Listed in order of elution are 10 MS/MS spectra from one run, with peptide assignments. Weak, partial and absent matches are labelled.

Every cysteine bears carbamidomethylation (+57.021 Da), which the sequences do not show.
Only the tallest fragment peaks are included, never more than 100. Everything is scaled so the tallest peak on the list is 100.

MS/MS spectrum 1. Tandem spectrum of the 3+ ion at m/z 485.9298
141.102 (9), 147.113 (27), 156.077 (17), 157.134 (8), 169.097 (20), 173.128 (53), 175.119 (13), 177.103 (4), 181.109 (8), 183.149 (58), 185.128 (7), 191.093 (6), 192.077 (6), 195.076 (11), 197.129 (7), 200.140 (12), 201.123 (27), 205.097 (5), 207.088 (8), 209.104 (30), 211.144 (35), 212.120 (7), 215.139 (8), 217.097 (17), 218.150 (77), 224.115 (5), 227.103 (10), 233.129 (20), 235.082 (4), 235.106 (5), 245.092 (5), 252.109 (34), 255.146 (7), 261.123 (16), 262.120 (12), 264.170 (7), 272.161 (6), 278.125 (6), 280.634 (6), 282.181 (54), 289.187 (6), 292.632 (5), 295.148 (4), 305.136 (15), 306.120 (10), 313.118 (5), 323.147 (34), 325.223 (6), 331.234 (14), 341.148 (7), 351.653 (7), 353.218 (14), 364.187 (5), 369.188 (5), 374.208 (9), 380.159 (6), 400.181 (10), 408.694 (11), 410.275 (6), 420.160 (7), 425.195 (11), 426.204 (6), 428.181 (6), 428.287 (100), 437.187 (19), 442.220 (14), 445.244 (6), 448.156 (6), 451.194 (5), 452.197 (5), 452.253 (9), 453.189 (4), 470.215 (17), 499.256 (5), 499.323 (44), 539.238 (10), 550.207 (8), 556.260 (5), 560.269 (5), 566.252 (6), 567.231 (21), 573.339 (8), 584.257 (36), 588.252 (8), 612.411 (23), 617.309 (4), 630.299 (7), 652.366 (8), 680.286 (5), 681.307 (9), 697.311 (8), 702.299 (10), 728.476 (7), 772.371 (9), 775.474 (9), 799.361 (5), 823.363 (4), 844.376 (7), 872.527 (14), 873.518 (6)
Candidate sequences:
1. FNAHNPYIAPIAK (secure)
Mods: none | Intensity explained: 46% | Cleavage: one end was not made by the enzyme
Assigned peaks:
y1: 147.113
y2-18: 200.140
y2-17: 201.123
y2: 218.150
b2-17: 245.092
b2: 262.120
int. IAP: 282.181
b5(2+): 292.632
int. NAH: 323.147
y3: 331.234
int. APIA: 353.218
int. PYI: 374.208
y4-18: 410.275
y4: 428.287
int. NAHN: 437.187
a4: 442.220
int. PYIA: 445.244
b4-17: 453.189
b4: 470.215
y5: 499.323
a5: 556.260
b5-18: 566.252
b5-17: 567.231
b5: 584.257
y6: 612.411
b6: 681.307
y7: 775.474
b7: 844.376
y8: 872.527

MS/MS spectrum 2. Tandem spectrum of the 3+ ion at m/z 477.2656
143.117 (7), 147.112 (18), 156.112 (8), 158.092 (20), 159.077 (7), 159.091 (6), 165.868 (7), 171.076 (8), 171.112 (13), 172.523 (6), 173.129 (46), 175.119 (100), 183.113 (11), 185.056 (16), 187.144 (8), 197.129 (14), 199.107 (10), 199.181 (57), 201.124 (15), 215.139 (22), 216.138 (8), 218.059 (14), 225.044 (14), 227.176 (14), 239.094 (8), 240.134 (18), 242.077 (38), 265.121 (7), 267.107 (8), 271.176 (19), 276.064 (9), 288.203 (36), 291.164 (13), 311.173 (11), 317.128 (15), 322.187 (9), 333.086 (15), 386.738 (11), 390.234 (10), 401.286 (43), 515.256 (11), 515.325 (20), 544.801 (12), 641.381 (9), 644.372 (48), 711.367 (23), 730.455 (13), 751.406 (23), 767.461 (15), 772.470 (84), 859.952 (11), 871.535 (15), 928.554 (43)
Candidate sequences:
1. LIDCGVKENILR (secure)
Mods: only the fixed ones | Intensity explained: 56% | Cleavage: one end was not made by the enzyme
Assigned peaks:
y1-17: 158.092
y1: 175.119
a2: 199.181
int. CG: 218.059
b2: 227.176
y2-17: 271.176
int. DC: 276.064
y2: 288.203
int. CGV: 317.128
int. DCG: 333.086
y6(2+): 386.738
y3: 401.286
b9(2+): 515.256
y4: 515.325
y9(2+): 544.801
y5: 644.372
y6: 772.470
y7: 871.535
y8: 928.554

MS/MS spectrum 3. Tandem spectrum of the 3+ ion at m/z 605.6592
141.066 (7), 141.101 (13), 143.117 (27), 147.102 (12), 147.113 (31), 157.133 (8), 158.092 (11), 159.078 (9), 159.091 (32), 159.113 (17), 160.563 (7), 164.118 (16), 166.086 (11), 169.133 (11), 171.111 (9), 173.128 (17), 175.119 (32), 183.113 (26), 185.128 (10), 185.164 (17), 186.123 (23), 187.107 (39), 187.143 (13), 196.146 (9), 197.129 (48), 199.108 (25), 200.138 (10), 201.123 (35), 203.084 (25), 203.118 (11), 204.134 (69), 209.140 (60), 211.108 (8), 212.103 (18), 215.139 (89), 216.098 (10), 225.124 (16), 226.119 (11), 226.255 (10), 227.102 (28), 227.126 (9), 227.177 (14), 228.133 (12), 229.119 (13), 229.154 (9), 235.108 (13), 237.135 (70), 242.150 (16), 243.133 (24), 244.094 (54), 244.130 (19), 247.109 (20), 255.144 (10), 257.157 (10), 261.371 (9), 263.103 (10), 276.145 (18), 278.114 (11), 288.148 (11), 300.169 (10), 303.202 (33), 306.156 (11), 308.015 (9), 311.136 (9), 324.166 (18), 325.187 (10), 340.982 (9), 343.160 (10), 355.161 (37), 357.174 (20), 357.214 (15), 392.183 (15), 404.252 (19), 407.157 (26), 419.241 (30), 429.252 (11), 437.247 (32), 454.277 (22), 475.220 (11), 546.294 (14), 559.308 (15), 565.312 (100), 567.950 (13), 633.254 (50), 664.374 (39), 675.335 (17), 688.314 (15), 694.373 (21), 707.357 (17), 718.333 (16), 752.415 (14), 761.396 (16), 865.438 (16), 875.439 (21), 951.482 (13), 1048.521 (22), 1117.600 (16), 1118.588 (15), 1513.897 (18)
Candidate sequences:
1. HVSLQVTPEQYDIVGK selected as M+2 (secure)
Mods: none | Intensity explained: 36%
Assigned peaks:
y1: 147.113
y2-18: 186.123
y2-17: 187.107
y2: 204.134
a2: 209.140
b2: 237.135
y5-18(2+): 257.157
y3: 303.202
b3-18: 306.156
b3: 324.166
int. PEQ: 355.161
int. YDI: 392.183
int. QYD: 407.157
b4-18: 419.241
b4: 437.247
b5: 565.312
int. PEQYD: 633.254
b6: 664.374
y6: 694.373
y8: 951.482
y9: 1048.521

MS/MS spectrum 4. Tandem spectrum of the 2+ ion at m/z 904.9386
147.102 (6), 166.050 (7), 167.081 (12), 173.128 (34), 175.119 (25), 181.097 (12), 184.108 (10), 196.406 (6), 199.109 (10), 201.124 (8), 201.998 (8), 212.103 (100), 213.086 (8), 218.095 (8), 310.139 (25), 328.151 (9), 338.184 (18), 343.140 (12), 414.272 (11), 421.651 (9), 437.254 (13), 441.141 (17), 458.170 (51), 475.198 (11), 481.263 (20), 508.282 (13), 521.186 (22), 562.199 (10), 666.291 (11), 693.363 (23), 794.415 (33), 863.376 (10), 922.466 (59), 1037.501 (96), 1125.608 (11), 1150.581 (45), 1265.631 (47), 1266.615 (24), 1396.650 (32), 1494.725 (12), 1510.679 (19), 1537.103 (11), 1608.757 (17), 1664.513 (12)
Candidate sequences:
1. TVPNMDIDQTNAAVYR selected as M+1 (secure)
Mods: none | Intensity explained: 67%
Assigned peaks:
a2: 173.128
y1: 175.119
int. PN-28: 184.108
b2: 201.124
int. PN: 212.103
y2: 338.184
int. PNM: 343.140
y3: 437.254
int. PNMD: 458.170
y4: 508.282
y6: 693.363
y7: 794.415
y8: 922.466
y9: 1037.501
y10: 1150.581
y11: 1265.631
y12: 1396.650
y13: 1510.679

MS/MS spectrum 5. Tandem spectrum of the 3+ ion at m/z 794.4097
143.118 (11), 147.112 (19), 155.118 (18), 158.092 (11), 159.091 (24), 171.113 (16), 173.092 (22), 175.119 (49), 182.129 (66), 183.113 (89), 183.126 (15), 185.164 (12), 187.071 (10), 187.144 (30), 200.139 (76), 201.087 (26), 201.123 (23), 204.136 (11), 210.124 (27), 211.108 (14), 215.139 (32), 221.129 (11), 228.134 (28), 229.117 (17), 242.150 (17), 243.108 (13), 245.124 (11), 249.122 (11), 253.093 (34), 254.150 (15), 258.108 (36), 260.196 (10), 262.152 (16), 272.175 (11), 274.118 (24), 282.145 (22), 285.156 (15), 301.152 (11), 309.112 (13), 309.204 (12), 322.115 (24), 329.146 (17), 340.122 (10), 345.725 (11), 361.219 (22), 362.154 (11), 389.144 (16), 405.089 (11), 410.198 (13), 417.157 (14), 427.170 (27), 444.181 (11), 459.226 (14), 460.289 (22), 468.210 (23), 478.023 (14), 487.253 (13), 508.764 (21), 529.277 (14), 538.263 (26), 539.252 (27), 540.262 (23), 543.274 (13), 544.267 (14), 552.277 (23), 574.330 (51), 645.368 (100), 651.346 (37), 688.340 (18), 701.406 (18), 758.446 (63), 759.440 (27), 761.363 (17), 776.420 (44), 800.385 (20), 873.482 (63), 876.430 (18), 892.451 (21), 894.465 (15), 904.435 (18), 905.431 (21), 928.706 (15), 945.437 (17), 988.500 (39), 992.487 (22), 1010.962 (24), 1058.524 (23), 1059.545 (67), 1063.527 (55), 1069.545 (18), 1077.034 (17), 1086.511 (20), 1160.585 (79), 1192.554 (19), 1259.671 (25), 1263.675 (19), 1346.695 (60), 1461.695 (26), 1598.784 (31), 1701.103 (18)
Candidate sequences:
1. QVAEGALIHDSVTADDIANVVSR selected as M+1 (secure)
Mods: none | Intensity explained: 57%
Assigned peaks:
int. VA-28: 143.118
y1-17: 158.092
int. VA: 171.113
int. TA: 173.092
y1: 175.119
int. VT-18: 183.113
int. EG: 187.071
a2: 200.139
int. AE: 201.087
int. VT: 201.123
b2-18: 210.124
b2-17: 211.108
b2: 228.134
int. DI: 229.117
int. GAL: 242.150
y2-17: 245.124
int. HD: 253.093
int. AEG: 258.108
y2: 262.152
b3-17: 282.145
int. ANV: 285.156
int. AEGA: 329.146
y3: 361.219
b4-18: 410.198
y4: 460.289
b5-17: 468.210
b10-18(2+): 508.764
b6-18: 538.263
b6-17: 539.252
b11-18(2+): 552.277
y5: 574.330
y6: 645.368
b7-18: 651.346
b14-17(2+): 688.340
y7: 758.446
y8: 873.482
y9: 988.500
y10: 1059.545
y21(2+): 1077.034
y11: 1160.585
y12: 1259.671
y13: 1346.695
y14: 1461.695
y15: 1598.784

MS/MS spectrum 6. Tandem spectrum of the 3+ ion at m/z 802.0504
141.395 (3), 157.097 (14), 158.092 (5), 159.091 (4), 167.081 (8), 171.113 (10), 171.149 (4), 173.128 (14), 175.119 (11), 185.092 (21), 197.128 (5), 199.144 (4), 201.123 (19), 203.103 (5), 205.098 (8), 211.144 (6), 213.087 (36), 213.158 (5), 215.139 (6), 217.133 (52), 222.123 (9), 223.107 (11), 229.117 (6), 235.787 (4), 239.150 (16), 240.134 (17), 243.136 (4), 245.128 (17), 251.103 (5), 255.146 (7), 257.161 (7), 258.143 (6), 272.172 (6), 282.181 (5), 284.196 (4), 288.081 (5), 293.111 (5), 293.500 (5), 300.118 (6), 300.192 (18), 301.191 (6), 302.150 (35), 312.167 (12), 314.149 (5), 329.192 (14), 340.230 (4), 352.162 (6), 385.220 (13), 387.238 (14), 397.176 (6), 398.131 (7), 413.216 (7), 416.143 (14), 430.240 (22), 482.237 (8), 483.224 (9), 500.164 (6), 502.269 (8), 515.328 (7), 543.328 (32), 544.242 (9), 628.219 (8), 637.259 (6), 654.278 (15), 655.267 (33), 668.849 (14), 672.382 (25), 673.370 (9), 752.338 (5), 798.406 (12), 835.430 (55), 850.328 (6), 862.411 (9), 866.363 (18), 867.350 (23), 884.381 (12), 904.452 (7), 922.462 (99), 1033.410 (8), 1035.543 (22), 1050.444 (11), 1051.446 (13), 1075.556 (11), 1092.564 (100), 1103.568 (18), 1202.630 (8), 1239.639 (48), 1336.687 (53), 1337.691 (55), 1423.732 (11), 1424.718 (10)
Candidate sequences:
1. QKQN(+0.98)GDPDPSPFGLSYEITGPR (probable)
Mods: deamidation on N4 | Intensity explained: 80%
Assigned peaks:
int. PS-28: 157.097
y1-17: 158.092
int. PS-18: 167.081
int. GL: 171.113
int. LS-28: 173.128
y1: 175.119
int. PS: 185.092
int. IT-18: 197.128
int. LS: 201.123
int. FG: 205.098
int. DP: 213.087
int. IT: 215.139
int. PF-28: 217.133
int. SY-28: 223.107
b2-18: 239.150
b2-17: 240.134
int. EI: 243.136
int. PF: 245.128
int. SY: 251.103
y2-17: 255.146
b2: 257.161
int. GLS: 258.143
y2: 272.172
int. N(+0.98)GD: 288.081
int. YE: 293.111
int. DPS: 300.118
int. PFG: 302.150
y3-17: 312.167
y3: 329.192
b3: 385.220
y4-17: 413.216
int. QN(+0.98)GD: 416.143
y4: 430.240
b4-18: 482.237
b4-17: 483.224
int. PFGLS: 502.269
y5: 543.328
b6-18: 654.278
b6-17: 655.267
y12(2+): 668.849
y7: 835.430
b8-18: 866.363
b8-17: 867.350
b8: 884.381
y8-18: 904.452
y8: 922.462
y9: 1035.543
b10-18: 1050.444
b10-17: 1051.446
y10-17: 1075.556
y10: 1092.564
y11: 1239.639
y12: 1336.687
y12 13C: 1337.691
y13: 1423.732

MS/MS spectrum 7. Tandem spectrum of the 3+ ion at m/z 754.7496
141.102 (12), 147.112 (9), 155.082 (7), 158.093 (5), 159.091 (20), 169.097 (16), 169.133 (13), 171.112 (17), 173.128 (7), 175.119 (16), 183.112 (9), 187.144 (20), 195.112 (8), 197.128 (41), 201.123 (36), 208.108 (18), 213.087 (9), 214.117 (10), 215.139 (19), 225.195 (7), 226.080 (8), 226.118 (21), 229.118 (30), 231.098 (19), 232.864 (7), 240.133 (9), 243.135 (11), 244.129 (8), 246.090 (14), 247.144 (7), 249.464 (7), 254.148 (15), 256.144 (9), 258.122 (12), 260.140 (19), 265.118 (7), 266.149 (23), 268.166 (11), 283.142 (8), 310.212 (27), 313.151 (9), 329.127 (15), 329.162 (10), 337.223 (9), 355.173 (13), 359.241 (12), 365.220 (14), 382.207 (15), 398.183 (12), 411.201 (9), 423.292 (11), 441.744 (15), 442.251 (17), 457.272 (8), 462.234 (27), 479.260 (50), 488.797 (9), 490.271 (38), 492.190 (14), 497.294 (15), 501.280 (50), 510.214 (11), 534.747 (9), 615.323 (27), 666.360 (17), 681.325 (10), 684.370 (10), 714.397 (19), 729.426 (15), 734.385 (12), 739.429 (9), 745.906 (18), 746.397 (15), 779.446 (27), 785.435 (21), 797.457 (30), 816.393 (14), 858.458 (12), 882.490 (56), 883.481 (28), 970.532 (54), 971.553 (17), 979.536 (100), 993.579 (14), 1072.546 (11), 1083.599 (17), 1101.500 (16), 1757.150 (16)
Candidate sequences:
1. EVMKPVILTEAAPPAVNPWAK selected as M+1 (secure)
Mods: none | Intensity explained: 46%
Assigned peaks:
y1: 147.112
imm. W: 159.091
a2: 201.123
b2: 229.118
int. AAP: 240.133
int. APP: 266.149
int. PAV: 268.166
int. PVI: 310.212
int. PWA: 355.173
int. PPAV: 365.220
int. PAVN: 382.207
int. NPW: 398.183
y8(2+): 441.744
int. PPAVN: 479.260
y9(2+): 490.271
b9-18(2+): 497.294
y4: 501.280
y5: 615.323
b6-18: 666.360
b6: 684.370
y6: 714.397
b7-18: 779.446
y7: 785.435
b7: 797.457
y8: 882.490
y9: 979.536
b9-18: 993.579

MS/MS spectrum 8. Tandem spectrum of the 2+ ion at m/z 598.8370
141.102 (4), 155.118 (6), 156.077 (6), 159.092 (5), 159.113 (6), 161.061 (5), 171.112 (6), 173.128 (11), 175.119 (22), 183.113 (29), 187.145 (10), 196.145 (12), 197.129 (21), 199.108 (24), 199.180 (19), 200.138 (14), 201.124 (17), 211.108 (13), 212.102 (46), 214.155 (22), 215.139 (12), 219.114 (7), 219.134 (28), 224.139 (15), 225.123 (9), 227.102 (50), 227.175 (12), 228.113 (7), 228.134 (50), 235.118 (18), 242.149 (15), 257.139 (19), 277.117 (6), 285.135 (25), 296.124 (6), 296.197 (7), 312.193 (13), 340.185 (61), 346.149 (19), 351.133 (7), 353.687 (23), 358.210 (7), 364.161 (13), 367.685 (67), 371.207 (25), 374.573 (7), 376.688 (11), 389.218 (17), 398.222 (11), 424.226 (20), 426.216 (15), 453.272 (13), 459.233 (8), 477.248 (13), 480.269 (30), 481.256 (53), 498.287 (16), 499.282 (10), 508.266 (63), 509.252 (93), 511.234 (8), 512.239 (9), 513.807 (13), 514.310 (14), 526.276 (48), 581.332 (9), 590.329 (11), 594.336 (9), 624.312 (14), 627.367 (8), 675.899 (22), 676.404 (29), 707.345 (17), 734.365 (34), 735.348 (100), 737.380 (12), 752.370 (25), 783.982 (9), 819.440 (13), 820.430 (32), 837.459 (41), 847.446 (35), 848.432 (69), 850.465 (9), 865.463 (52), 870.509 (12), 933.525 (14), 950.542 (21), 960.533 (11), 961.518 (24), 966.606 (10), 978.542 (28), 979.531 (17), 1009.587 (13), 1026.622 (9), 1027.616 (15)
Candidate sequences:
1. QLFHPELLIS (secure)
Mods: none | Intensity explained: 62% | Cleavage: one end was not made by the enzyme
Assigned peaks:
int. PE-28: 199.108
int. LL-28: 199.180
y2-18: 201.124
a2: 214.155
y2: 219.134
b2-18: 224.139
b2-17: 225.123
int. PE: 227.102
int. LL: 227.175
int. HP: 235.118
b2: 242.149
int. FH-28: 257.139
int. FH: 285.135
int. PEL: 340.185
int. HPE-18: 346.149
int. HPE: 364.161
b6-18(2+): 367.685
b3-18: 371.207
b6(2+): 376.688
b3: 389.218
b7-18(2+): 424.226
int. PELL: 453.272
int. HPEL: 477.248
b8-17(2+): 481.256
b4-18: 508.266
b4-17: 509.252
b4: 526.276
prec-17(2+): 590.329
b6-18: 734.365
b6-17: 735.348
b6: 752.370
a7: 837.459
b7-18: 847.446
b7-17: 848.432
b7: 865.463
a8: 950.542
b8-18: 960.533
b8-17: 961.518
b8: 978.542

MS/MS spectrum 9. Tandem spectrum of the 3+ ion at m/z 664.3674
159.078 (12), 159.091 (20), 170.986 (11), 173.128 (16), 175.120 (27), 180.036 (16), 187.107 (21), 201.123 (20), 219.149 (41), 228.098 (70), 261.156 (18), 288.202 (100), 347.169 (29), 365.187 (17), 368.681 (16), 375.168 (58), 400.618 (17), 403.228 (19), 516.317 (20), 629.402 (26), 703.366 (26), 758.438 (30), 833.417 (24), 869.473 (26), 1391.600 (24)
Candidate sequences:
1. FVADKLETVTQELLDLR selected as M+1 (probable)
Mods: none | Intensity explained: 46%
Assigned peaks:
int. TV-28: 173.128
y1: 175.120
int. TV: 201.123
a2: 219.149
y2: 288.202
y3: 403.228
y4: 516.317
y5: 629.402
y6: 758.438
y7-17: 869.473

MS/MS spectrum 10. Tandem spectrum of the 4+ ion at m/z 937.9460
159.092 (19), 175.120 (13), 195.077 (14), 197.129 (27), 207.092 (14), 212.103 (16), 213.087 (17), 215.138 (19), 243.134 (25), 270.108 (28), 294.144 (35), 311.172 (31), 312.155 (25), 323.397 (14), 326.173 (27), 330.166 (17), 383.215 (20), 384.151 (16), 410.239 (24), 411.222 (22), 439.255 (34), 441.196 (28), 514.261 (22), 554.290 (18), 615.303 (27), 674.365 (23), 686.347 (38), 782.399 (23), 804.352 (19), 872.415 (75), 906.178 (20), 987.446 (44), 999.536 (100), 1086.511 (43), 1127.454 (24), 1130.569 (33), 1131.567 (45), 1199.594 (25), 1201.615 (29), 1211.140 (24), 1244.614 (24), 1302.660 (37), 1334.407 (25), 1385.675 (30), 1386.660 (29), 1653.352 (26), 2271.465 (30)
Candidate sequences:
1. NPVVDLYGKEEILFMGPDEN(+0.98)TADLVDWATMHAR selected as M+1 (favoured)
2. NPVVDLYGKEEILFMGPDENTADLVDWATMHAR selected as M+2 (outside chance)
Assigned peaks (top candidate):
imm. W: 159.092
y1: 175.120
b2-17: 195.077
b2: 212.103
int. GPD: 270.108
b3-17: 294.144
b3: 311.172
y3: 383.215
b4: 410.239
int. PVVD: 411.222
y4: 514.261
y5: 615.303
y6: 686.347
y7: 872.415
y8: 987.446
y9: 1086.511
y10: 1199.594
b11: 1244.614
y12: 1385.675

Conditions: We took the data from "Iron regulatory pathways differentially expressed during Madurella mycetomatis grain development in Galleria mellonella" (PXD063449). The material is from Madurella mycetomatis. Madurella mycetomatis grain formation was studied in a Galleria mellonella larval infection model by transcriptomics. Sample conditions: strain: MM55; material: mycelia; treatment: iron limitation; time: 7 days; medium: iron-deplete yeast nitrogen base with glucose and glutamine, pH 6.5; extract: SDS lysate, FASP tryptic digest. Protein digestion was performed with trypsin. Instrument = Q Exactive; fragmentation = HCD.